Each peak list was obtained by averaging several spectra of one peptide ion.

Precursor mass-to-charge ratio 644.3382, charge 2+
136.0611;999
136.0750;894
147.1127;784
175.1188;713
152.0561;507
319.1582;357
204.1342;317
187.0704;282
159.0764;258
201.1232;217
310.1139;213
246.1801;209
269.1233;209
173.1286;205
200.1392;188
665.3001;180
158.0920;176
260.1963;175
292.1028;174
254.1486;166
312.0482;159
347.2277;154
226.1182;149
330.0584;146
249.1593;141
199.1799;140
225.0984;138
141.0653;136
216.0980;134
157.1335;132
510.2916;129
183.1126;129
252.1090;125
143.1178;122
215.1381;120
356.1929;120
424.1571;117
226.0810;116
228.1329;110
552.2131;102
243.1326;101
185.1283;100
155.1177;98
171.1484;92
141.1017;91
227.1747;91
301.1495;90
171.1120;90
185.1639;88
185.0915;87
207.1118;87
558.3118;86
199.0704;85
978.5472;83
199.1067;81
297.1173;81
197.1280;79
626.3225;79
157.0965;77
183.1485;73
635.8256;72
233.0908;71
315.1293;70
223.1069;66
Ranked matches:
#1 GDHNQLIYSIK, probability 99%
Explained intensity: 27%
Cleavages seen: 9 of 10
Residues whose order the peaks leave open: G1-D2
Fragment annotation:
136.0611;999 ?
136.0750;894 imm Y
147.1127;784 y1
175.1188;713 ?
152.0561;507 ?
319.1582;357 ?
204.1342;317 ?
187.0704;282 ?
159.0764;258 ?
201.1232;217 ?
310.1139;213 b3
246.1801;209 ?
269.1233;209 ?
173.1286;205 ?
200.1392;188 ?
665.3001;180 b6
158.0920;176 ?
260.1963;175 y2
292.1028;174 b3-H2O
254.1486;166 ?
312.0482;159 ?
347.2277;154 y3
226.1182;149 ?
330.0584;146 ?
249.1593;141 ?
199.1799;140 ?
225.0984;138 ?
141.0653;136 ?
216.0980;134 ?
157.1335;132 ?
510.2916;129 y4
183.1126;129 ?
252.1090;125 ?
143.1178;122 ?
215.1381;120 ?
356.1929;120 internal NQL
424.1571;117 b4
226.0810;116 ?
228.1329;110 ?
552.2131;102 b5
243.1326;101 ?
185.1283;100 ?
155.1177;98 ?
171.1484;92 ?
141.1017;91 ?
227.1747;91 ?
301.1495;90 ?
171.1120;90 ?
185.1639;88 ?
185.0915;87 ?
207.1118;87 ?
558.3118;86 y9++
199.0704;85 ?
978.5472;83 ?
199.1067;81 ?
297.1173;81 ?
197.1280;79 ?
626.3225;79 ?
157.0965;77 ?
183.1485;73 ?
635.8256;72 p-NH3++
233.0908;71 ?
315.1293;70 ?
223.1069;66 ?

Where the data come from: The sample analysed here came from Escherichia coli. For these spectra the fragmentation method was HCD.